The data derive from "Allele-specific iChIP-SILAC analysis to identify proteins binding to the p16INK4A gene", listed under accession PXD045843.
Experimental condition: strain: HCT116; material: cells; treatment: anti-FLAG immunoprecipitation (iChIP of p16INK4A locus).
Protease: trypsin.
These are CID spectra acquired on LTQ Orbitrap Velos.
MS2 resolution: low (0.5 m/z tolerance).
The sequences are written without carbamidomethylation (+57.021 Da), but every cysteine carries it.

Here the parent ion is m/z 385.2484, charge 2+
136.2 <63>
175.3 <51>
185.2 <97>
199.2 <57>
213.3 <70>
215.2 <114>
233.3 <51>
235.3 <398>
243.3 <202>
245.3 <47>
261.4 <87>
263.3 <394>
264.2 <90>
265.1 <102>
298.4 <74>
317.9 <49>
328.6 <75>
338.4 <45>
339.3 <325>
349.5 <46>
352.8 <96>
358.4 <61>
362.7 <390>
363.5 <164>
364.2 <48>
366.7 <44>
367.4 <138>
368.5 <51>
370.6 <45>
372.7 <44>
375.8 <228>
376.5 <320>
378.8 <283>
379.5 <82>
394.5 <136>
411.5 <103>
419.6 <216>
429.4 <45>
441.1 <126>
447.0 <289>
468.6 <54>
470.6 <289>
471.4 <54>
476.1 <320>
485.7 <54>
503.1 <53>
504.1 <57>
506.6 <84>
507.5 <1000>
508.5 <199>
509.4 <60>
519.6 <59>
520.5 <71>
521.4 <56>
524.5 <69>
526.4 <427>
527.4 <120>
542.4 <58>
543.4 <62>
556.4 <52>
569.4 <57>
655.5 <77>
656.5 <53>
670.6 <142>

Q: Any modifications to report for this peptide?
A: Yes. Modification entry: a heavy SILAC label on K7.

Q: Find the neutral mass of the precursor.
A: Mass (neutral) 768.482 Da, computed as (m/z − 1.00728) × 2.

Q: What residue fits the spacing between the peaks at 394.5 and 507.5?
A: A difference of 113.0 is observed; it matches leucine or isoleucine (L/I), residue mass 113.1.

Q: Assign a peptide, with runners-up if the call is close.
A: VYLGALK(+6.02)
Match confidence: 0.95

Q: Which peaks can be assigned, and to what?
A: imm(Y) at 136.2 | a2 at 235.3 | b2-H2O at 245.3 | b2 at 263.3 | b3-H2O at 358.4 | p-H2O++ at 376.5 | y4 at 394.5 | y5 at 507.5 | y5 isotope at 508.5 | y6 at 670.6

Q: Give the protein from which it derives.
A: Pre-mRNA-processing-splicing factor 8 (PRPF8, Q6P2Q9), residues 87 to 93.

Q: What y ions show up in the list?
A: y4, y5 and y6.

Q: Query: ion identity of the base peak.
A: The ion observed at m/z 507.5 is y5. It represents the last 5 residues (LGALK), charge 1+.